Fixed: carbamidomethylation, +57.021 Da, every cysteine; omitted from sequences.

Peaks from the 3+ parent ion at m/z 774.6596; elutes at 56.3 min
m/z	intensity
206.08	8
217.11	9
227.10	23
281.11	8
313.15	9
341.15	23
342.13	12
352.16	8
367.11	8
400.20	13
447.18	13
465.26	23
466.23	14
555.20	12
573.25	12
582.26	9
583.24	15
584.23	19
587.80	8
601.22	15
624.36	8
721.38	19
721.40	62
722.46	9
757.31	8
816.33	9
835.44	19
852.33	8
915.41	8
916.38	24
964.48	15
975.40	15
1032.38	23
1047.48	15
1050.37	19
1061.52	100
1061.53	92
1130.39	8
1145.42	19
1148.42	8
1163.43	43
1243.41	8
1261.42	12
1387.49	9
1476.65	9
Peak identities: y(6) at 721.38, y(7) at 835.44, y(8) at 964.48, y(9) at 1061.53, y(10)^2+ at 587.80, b(9) at 852.33, b(12) at 1261.42, b(5)-98 at 352.16, b(11)-98 at 1050.37, b(12)-18 at 1243.41
ID: GS(ph)PGALSSDS(ph)ELPENPYSQVK 0.30; alternatively GS(ph)PGALS(ph)SDSELPENPYSQVK 0.25; alternatively GS(ph)PGALSS(ph)DSELPENPYSQVK 0.25
Precursor neutral mass: 2320.957 Da

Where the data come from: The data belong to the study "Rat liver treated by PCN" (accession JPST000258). Sample origin: Rattus rattus. Recorded for this sample: material: liver. Proteins were digested with trypsin. What were the spectra measured on? TripleTOF 5600.